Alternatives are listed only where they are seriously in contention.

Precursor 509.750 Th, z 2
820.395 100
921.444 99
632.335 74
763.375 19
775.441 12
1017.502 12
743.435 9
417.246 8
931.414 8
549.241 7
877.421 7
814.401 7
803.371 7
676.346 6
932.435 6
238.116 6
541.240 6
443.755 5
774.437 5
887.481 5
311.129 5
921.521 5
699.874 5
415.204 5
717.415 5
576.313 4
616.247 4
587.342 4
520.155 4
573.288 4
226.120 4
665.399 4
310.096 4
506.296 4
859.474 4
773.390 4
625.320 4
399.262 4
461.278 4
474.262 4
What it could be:
#1 PTGMGASLER (99%)
Share of listed intensity explained: 63% | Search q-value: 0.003
Assignments: b3-18 at 238.116, y3 at 417.246, y6 at 632.335, y7 at 763.375, y8-17 at 803.371, y8 at 820.395, y9 at 921.444

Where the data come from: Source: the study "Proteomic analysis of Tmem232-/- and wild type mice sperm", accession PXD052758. Taxon: Mus musculus. Conditions of this sample: material: sperm from caudal epididymis; time: 8 weeks old; multiplexed genotypes: Tmem232 knockout and wild type. Protease used: trypsin. Acquisition was done on timsTOF Pro. Fragment m/z values are singly charged equivalents where a charge could be assigned, and as recorded otherwise.